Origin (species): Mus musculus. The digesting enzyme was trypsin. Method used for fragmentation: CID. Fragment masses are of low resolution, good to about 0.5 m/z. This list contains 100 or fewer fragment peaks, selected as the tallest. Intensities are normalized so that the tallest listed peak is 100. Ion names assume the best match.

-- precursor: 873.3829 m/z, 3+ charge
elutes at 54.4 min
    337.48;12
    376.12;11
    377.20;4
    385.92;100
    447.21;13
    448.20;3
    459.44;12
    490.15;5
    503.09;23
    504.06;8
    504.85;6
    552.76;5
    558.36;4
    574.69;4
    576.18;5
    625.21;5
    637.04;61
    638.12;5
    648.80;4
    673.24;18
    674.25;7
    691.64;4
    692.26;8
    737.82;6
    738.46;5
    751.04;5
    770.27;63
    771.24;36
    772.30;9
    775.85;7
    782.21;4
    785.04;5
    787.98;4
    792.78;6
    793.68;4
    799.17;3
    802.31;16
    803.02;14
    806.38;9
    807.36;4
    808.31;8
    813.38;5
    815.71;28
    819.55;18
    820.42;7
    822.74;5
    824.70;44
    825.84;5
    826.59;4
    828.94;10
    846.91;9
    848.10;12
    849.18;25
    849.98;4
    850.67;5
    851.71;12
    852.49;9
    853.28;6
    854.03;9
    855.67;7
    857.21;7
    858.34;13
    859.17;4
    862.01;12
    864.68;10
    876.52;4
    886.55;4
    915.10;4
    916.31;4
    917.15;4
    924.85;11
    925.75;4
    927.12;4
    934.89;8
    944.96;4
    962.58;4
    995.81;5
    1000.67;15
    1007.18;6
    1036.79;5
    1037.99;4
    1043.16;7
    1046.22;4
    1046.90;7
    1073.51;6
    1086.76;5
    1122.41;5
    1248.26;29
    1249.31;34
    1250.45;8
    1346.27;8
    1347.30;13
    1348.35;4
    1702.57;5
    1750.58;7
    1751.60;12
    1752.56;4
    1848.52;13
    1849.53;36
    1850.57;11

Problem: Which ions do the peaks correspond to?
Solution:
y1+	376.12
y2+	447.21
y3+	576.18
y5+	770.27
y5++	385.92
y6++	459.44
y9++	637.04
b5+	806.38
b9+	1346.27
b12++	851.71
b13+	1848.52
b13++	924.85
y16-H3PO4++	1036.79
b9-H3PO4+	1248.26
b11-H3PO4++	737.82
b12-H3PO4++	802.31
b13-H3PO4+	1750.58
y1+ M+1	377.20
y5+ M+1	771.24
b5+ M+1	807.36

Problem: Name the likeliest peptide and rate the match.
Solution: [TMT6plex]-AFNEDEDS[Phospho]EPEEM[Oxidation]PPEAK[TMT6plex] - high, 99%

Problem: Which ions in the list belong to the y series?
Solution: y1, y2, y3, y5, y6 and y9.

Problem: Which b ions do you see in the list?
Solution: b5, b9, b12 and b13.

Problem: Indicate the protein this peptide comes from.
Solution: PEST proteolytic signal-containing nuclear protein (Pcnp, Q6P8I4), residues 112 to 129.

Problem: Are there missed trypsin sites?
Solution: No site was missed.